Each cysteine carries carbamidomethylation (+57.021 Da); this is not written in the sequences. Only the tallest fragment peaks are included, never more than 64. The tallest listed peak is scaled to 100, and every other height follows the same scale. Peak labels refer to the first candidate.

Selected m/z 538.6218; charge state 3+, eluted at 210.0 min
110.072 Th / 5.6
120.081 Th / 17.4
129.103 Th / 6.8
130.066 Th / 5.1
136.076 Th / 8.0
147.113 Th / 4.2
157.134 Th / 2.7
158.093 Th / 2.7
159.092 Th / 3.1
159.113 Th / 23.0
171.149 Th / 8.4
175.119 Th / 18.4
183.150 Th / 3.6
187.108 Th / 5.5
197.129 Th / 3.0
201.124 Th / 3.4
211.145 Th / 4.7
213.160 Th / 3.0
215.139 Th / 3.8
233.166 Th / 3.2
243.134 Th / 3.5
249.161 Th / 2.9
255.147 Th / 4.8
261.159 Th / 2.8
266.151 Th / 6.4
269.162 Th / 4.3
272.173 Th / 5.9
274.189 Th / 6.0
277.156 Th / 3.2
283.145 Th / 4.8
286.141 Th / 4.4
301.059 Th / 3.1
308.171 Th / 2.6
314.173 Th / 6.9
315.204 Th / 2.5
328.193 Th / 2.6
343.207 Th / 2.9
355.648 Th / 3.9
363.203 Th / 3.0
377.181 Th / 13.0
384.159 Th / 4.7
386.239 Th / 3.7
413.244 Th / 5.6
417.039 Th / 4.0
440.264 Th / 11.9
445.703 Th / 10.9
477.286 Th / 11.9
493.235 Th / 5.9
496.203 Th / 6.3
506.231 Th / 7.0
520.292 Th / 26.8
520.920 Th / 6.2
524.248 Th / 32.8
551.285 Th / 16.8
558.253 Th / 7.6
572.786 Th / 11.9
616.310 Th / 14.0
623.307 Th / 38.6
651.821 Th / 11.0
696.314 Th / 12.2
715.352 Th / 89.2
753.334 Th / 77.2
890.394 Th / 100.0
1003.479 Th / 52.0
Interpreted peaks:
immonium H: 110.072
immonium F: 120.081
y1-NH3: 158.093
a2: 171.149
y1: 175.119
int VL: 213.160
y2: 274.189
int LHG: 308.171
int LAE: 314.173
y7++: 445.703
y8-H2O++: 493.235
y10++: 616.310
y11++: 651.821
y5: 696.314
y6: 753.334
y7: 890.394
y8: 1003.479
Top hit: VVLAEVLHGFDCVR
Confidence: 0.99
Error: +2.5 ppm
Intensity explained: 45%
From protein: Bromodomain domain-containing protein (BN1205_081630, B9QEX3)
Protein's organism: Toxoplasma gondii
Observed mass: 1612.844 Da
Order not shown by the fragments: V1-L3, E5-V6, F10-C12

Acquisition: Species in the dataset: Homo sapiens and Toxoplasma gondii RH. Sample details: strain: RH AP2XII-1 mAID / AP2XI-2 mAID; material: infected human foreskin fibroblast cells; genotype: AP2XII-1 and AP2XI-2 conditional double knockdown (auxin-inducible degron); treatment: indole-3-acetic acid (AP2 depletion); time: 48 h; medium: DMEM with 10% fetal bovine serum. Digestion of the proteins employed trypsin. Spectra were acquired on Q Exactive HF.